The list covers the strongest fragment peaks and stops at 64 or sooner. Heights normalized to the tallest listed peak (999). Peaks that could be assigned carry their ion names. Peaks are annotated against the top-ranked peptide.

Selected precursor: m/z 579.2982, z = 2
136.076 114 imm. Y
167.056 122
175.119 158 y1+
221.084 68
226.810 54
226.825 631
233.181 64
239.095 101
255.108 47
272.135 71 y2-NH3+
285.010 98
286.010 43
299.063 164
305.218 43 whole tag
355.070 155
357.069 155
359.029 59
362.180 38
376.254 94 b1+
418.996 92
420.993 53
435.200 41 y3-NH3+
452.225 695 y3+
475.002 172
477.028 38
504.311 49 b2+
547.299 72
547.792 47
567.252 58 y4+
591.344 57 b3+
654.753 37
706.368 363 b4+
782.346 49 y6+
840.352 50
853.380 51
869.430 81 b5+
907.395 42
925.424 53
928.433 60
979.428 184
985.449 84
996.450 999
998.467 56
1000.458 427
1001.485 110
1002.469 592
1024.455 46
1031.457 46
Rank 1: (+304.21)-AQSDYNR [high]
Elemental formula: C42[13C]7H77N13[15N]2O17 | Matched intensity: 27% | Bonds covered: 6 of 6 | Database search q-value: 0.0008

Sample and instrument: Enzyme used for proteolysis: trypsin. The mass spectrometer was Orbitrap Fusion Lumos.